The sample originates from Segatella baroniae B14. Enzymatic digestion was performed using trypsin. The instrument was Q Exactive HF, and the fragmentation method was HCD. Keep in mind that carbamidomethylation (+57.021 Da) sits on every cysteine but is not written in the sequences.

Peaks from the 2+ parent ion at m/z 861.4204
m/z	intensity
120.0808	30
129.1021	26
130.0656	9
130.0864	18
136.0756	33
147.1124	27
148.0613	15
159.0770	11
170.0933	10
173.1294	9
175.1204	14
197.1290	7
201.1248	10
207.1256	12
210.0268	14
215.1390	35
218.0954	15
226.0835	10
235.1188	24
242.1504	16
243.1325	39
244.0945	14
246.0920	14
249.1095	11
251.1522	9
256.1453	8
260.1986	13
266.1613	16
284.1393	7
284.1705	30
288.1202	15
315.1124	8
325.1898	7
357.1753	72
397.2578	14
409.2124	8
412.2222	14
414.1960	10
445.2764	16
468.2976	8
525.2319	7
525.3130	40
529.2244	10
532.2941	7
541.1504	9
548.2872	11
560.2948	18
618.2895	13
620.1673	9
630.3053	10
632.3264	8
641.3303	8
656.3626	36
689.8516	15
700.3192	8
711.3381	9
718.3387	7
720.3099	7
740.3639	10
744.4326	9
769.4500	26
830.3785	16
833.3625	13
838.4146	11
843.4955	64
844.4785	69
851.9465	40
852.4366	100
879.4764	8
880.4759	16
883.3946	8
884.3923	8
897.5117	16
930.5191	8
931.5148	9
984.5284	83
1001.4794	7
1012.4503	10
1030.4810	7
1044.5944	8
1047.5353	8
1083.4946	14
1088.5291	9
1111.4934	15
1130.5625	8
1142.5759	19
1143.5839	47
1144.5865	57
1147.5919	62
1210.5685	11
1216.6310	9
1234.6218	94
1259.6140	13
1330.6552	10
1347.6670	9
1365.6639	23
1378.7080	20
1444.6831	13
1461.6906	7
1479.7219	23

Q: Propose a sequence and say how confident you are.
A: LENMSYSQLMGALHK
How sure: 99%
Runners-up: none in contention

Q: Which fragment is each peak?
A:
  147.1124 y1 +K
  284.1705 y2 +H
  397.2578 y3 +L
  468.2976 y4 +A
  525.3130 y5 +G
  656.3626 y6 +M
  769.4500 y7 +L
  897.5117 y8 +Q
  984.5284 y9 +S
  1147.5919 y10 +Y
  1234.6218 y11 +S
  1365.6639 y12 +M
  1479.7219 y13 +N
  740.3639 y13^2+
  243.1325 b2 +LE
  357.1753 b3 +N
  129.1021 y1-H2O
  130.0864 y1-NH3
  266.1613 y2-H2O
  880.4759 y8-NH3
  1130.5625 y10-NH3
  1216.6310 y11-H2O
  1347.6670 y12-H2O
  1461.6906 y13-H2O
  720.3099 b6-H2O
  215.1390 a2
  242.1504 internal GAL
  136.0756 imm Y

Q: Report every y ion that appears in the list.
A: y1, y2, y3, y4, y5, y6, y7, y8, y9, y10, y11, y12 and y13.

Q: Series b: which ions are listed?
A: b2 and b3.

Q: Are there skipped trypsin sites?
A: No.